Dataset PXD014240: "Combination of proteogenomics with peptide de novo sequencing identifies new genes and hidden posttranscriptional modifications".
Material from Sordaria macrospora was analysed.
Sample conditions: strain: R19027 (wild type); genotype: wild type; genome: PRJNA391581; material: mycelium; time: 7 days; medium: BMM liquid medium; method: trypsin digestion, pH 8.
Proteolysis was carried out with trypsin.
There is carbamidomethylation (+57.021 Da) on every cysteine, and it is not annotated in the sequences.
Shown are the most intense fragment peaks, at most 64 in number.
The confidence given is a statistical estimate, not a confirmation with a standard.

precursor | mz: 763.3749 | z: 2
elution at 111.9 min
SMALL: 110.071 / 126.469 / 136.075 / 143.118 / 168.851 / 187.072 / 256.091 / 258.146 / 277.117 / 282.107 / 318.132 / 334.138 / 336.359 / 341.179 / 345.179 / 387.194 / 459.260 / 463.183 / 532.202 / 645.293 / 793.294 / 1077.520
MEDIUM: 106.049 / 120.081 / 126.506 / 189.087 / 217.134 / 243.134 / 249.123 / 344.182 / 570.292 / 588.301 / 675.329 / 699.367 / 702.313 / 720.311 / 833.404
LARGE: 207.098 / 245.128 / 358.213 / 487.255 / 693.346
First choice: EFADSLGIPFLETS
Reliability: very strong
Not ruled out: none found
Modified residues: none
Chemical formula: C70H104N14O24
Explained intensity: 85%
Cleavages seen: 7 of 13
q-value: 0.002
Protein match: GTP-binding protein ypt1 (SMACR_12708, A0A8S8ZJM3)
Position in protein: 46-59
Taxon: Sordaria macrospora
Neutral mass: 1524.735 Da
Peptide ends: one end was not made by the enzyme
Order not fixed by the main ion series: E1-F2, A3-D4, S5-G7, P9-F10, L11-E12
Fragment matches: y1 (106.049), F immonium (120.081), int. AD (187.072), y2-H2O (189.087), y2 (207.098), int. PF-CO (217.134), int. LE (243.134), int. PF (245.128), a2 (249.123), int. SLG (258.146), b2 (277.117), y3-H2O (318.132), int. FAD (334.138), int. LET (344.182), int. IPF (358.213), b4 (463.183), int. PFLE (487.255), b5-H2O (532.202), int. PFLET (588.301), b6-H2O (645.293), y6-H2O (675.329), y6 (693.346), b7-H2O (702.313), b7 (720.311), b8 (833.404), b10 (1077.520)